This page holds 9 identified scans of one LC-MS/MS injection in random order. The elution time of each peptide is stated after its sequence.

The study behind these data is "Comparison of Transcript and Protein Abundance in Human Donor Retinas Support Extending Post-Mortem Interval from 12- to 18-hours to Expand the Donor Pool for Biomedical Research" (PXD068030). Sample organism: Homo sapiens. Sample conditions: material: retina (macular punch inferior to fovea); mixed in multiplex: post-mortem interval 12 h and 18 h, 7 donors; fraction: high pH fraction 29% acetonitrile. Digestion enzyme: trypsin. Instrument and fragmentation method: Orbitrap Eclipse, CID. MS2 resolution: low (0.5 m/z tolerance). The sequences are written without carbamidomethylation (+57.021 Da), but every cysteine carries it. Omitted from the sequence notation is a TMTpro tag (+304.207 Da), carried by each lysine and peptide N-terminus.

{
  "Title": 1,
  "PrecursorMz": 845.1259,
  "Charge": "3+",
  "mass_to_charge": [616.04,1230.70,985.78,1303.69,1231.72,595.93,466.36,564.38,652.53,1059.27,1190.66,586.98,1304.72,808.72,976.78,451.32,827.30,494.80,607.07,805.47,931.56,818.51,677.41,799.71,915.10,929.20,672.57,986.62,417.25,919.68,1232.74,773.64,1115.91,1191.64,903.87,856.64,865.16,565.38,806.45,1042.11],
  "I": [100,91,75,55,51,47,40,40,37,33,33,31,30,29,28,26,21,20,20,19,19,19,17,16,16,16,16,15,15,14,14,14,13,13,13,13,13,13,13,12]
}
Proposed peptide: NLGDNLGSDLPNTLQIFLER
Chance of being right: 0.99
Annotation: y3 at 417.25, b6++ at 466.36, b7++ at 494.80, y4 at 564.38, y4 13C at 565.38, b9++ at 595.93, y10-H2O++ at 607.07, y10++ at 616.04, b10++ at 652.53, y11++ at 672.57, y5 at 677.41, y13++ at 773.64, b13-H2O++ at 799.71, y6 at 805.47, y6 13C at 806.45, b13++ at 808.72, b5 at 818.51, b14++ at 865.16, b15++ at 929.20, b6 at 931.56, b16-H2O++ at 976.78, b16++ at 985.78, b17++ at 1059.27, b18++ at 1115.91, b9 at 1190.66, b9 13C at 1191.64, y10 at 1230.70, y10 13C at 1231.72, b10 at 1303.69, b10 13C at 1304.72
Elution time: 102.1 minutes

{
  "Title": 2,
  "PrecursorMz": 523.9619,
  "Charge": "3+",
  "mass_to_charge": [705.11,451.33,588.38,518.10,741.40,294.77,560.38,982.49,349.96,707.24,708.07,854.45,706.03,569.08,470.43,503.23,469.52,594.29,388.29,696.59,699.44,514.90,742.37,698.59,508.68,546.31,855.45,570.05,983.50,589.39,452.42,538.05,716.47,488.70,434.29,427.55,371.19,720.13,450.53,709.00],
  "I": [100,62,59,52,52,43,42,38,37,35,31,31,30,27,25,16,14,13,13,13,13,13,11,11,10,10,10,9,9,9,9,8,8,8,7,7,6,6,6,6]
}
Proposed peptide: ECFLQHK
Chance of being right: 0.99
Annotation: y2++ at 294.77, b3++ at 371.19, b4++ at 427.55, b1 at 434.29, y1 at 451.33, y1 13C at 452.42, y5++ at 488.70, precursor-H2O+++ at 518.10, b6++ at 560.38, y6++ at 569.08, y2 at 588.38, y2 13C at 589.39, b2 at 594.29, y3-NH3 at 699.44, y3 at 716.47, b3 at 741.40, b3 13C at 742.37, b4 at 854.45, b4 13C at 855.45, b5 at 982.49, b5 13C at 983.50
Elution time: 41.3 minutes

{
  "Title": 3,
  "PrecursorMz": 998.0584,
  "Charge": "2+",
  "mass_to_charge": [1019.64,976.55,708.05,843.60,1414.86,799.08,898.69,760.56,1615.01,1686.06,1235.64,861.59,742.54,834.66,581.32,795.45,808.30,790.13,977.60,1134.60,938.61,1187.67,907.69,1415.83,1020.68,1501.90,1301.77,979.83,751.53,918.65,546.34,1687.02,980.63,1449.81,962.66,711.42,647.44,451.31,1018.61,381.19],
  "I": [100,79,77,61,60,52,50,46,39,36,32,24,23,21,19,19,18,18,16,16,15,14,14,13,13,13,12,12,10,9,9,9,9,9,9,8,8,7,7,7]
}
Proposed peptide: QITITGTPANISLAQY
Chance of being right: 0.98
Annotation: y3 at 381.19, b2 at 546.34, y5 at 581.32, b3 at 647.44, b4-H2O at 742.54, b4 at 760.56, b5-H2O at 843.60, b5 at 861.59, b6 at 918.65, y9 at 976.55, y9 13C at 977.60, b7 at 1019.64, b7 13C at 1020.68, y11 at 1134.60, b9 at 1187.67, y12 at 1235.64, b10 at 1301.77, b11 at 1414.86, b11 13C at 1415.83, y14 at 1449.81, b12 at 1501.90, b13 at 1615.01, b14 at 1686.06, b14 13C at 1687.02
Elution time: 83.5 minutes

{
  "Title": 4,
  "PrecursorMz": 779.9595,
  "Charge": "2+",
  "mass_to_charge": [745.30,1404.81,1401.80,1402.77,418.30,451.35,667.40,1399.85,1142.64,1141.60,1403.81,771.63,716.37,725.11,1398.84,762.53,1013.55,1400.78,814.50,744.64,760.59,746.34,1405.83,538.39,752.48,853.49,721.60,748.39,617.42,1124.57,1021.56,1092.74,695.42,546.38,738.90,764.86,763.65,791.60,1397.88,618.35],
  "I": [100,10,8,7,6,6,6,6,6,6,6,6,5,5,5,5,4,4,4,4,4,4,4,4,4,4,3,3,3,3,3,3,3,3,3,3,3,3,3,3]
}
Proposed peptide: IQAQFESK
Chance of being right: 0.99
Annotation: b1 at 418.30, y1 at 451.35, y2 at 538.39, b2 at 546.38, b3 at 617.42, y3 at 667.40, b4 at 745.30, b4 13C at 746.34, y4 at 814.50, y6 at 1013.55, b6 at 1021.56, y7-NH3 at 1124.57, y7 at 1141.60
Elution time: 49.5 minutes

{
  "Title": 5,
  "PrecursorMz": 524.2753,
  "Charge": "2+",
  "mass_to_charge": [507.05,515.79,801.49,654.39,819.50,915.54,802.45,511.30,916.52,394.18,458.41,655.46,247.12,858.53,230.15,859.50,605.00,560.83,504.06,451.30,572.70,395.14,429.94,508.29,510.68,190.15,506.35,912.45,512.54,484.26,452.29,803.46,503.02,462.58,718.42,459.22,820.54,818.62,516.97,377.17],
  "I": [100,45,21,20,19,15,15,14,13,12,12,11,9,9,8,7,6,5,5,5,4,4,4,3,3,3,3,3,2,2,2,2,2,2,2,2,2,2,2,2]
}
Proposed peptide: TTFFGGN
Chance of being right: 0.98
Annotation: y2 at 190.15, y3-NH3 at 230.15, y3 at 247.12, y4-NH3 at 377.17, y4 at 394.18, y4 13C at 395.14, b3 at 654.39, b3 13C at 655.46, b4 at 801.49, b5 at 858.53, b6 at 915.54
Elution time: 60.2 minutes

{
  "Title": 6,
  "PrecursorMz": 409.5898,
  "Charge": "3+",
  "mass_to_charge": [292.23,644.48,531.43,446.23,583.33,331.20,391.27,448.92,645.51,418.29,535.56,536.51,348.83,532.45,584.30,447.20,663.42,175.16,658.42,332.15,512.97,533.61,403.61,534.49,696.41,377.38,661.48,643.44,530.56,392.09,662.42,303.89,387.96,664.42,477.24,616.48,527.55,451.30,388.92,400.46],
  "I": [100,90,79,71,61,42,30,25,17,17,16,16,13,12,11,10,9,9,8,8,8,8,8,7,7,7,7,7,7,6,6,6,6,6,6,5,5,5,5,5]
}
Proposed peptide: LLIHDGVR
Chance of being right: 0.99
Annotation: y1 at 175.16, y5++ at 292.23, y3 at 331.20, y6++ at 348.83, b4++ at 391.27, b1 at 418.29, y4 at 446.23, y4 13C at 447.20, b5++ at 448.92, b6++ at 477.24, b2 at 531.43, b2 13C at 532.45, y5 at 583.33, y5 13C at 584.30, a3 at 616.48, b3 at 644.48, b3 13C at 645.51, y6 at 696.41
Elution time: 41.4 minutes

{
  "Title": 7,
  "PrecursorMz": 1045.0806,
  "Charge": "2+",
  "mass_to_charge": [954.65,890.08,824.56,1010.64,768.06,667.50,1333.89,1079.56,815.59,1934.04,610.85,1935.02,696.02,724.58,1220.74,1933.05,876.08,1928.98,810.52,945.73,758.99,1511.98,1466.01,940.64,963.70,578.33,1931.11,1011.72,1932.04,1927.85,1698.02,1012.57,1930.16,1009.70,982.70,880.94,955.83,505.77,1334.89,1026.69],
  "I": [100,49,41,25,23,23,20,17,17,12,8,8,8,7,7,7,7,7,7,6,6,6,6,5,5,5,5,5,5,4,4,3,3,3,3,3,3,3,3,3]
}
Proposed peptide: SGEKPLLGGSLMEY
Chance of being right: 0.99
Annotation: b3 at 578.33, b7++ at 667.50, b8++ at 696.02, b9++ at 724.58, b10++ at 768.06, b11-H2O++ at 815.59, b11++ at 824.56, b12++ at 890.08, b13++ at 954.65, a4 at 982.70, b4 at 1010.64, b4 13C at 1011.72, y10 at 1079.56, b6 at 1220.74, b7 at 1333.89, b7 13C at 1334.89, y11 at 1511.98, y13 at 1698.02
Elution time: 74.1 minutes

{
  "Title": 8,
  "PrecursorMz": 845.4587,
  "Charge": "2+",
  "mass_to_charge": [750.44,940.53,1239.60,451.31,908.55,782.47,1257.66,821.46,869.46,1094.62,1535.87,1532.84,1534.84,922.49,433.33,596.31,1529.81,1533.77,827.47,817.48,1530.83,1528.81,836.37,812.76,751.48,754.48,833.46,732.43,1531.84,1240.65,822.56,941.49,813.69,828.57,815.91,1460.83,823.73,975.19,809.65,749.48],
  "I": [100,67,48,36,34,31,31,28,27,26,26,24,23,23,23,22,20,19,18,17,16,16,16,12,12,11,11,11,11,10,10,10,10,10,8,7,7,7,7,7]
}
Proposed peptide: QYWSAPSDK
Chance of being right: 0.99
Annotation: b1 at 433.33, y1 at 451.31, b2 at 596.31, y4-H2O at 732.43, y4 at 750.44, y4 13C at 751.48, a3 at 754.48, b3 at 782.47, y5 at 821.46, y5 13C at 822.56, precursor-H2O++ at 836.37, b4 at 869.46, y6 at 908.55, b5-H2O at 922.49, b5 at 940.53, b5 13C at 941.49, y7 at 1094.62, b8 at 1239.60, y8 at 1257.66
Elution time: 49.4 minutes

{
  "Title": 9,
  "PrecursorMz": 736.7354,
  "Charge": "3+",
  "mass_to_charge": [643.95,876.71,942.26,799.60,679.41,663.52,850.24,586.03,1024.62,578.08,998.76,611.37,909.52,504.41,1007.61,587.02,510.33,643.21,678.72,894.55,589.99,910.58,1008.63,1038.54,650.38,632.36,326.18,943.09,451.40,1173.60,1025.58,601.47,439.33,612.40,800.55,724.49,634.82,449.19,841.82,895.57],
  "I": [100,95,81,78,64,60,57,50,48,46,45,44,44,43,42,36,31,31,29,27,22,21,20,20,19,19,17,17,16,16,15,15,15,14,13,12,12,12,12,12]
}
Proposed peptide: DLVFDIYEGQITAILGH
Chance of being right: 0.99
Annotation: y3 at 326.18, y4 at 439.33, y5 at 510.33, y11++ at 601.47, y6 at 611.37, y6 13C at 612.40, b3 at 632.36, b8++ at 650.38, b9++ at 678.72, y7 at 724.49, b11++ at 799.60, b12++ at 850.24, b13-H2O++ at 876.71, b5 at 894.55, b5 13C at 895.57, y9 at 909.52, y9 13C at 910.58, b14++ at 942.26, b15++ at 998.76, b6 at 1007.61, b6 13C at 1008.63, y10 at 1038.54
Elution time: 112.8 minutes